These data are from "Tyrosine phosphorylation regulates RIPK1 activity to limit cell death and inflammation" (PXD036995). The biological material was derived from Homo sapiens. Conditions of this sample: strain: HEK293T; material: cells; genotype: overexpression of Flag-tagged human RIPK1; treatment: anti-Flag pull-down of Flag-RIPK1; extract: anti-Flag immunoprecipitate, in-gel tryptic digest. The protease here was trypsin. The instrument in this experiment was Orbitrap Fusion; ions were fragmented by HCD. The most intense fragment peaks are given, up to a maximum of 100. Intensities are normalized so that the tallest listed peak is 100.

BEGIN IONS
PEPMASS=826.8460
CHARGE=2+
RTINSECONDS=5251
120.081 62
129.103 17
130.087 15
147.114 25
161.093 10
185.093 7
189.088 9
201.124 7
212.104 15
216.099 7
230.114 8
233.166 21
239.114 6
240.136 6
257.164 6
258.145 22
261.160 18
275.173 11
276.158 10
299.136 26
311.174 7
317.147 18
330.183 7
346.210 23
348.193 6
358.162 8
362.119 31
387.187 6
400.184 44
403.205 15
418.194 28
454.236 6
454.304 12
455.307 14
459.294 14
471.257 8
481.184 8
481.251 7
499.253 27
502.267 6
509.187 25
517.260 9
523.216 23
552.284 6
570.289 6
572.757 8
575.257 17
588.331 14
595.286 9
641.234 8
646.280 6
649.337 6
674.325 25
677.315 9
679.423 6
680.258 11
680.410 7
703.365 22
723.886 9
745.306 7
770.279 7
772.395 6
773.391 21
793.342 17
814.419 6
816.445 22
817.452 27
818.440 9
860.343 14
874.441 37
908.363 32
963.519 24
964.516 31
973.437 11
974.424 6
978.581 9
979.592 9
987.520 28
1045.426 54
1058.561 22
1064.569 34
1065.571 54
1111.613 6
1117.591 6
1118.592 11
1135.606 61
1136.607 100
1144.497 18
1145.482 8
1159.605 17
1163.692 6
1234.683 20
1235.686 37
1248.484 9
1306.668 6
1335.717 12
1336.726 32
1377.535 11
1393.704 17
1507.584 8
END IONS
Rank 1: C[+39.9949]FAFVHDLC[+57.0215]DEEK (likely, 70%); something else (unlikely, 30%)
Observed mass: 1651.677 Da
Peak assignments: 147.114 is y1, 276.158 is y2, 680.258 is y5, 793.342 is y6, 908.363 is y7, 1045.426 is y8, 523.216 is y8^2, 1144.497 is y9, 572.757 is y9^2, 646.280 is y10^2, 362.119 is b3, 509.187 is b4, 745.306 is b6, 860.343 is b7, 973.437 is b8, 1248.484 is b10, 1377.535 is b11, 129.103 is y1-18, 130.087 is y1-17, 258.145 is y2-18, 387.187 is y3-18, 120.081 is imm. F